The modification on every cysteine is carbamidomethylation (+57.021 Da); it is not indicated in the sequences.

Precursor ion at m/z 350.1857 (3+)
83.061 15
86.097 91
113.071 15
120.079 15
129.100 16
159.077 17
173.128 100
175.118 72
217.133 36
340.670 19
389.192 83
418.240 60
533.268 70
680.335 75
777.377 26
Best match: ASIPFDKDR (0.99)
Modified residues: none
Elemental formula: C46H73N13O15
Precursor mass error: +0.3 ppm
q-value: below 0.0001
Source protein: 3-oxoacyl-[acyl-carrier-protein] synthase 2 (fabF, A0A0H2ZMK1)
Order not shown by the fragments: A1-S2, K7-D8
Ion assignments: 86.10 = immonium L/I; 120.08 = immonium F; 159.08 = b2; 175.12 = y1; 340.67 = y5^2; 389.19 = y6^2; 418.24 = y3; 533.27 = y4; 680.34 = y5; 777.38 = y6

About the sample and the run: The study's record names Streptococcus pneumoniae TIGR4 and Streptococcus pneumoniae D39. The sample: strain: D39; genotype: wild type; material: cell lysate; extract: size-exclusion fractions 4-5, >10 kDa, SDS-PAGE band. enzyme=trypsin. Spectra from Q Exactive HF.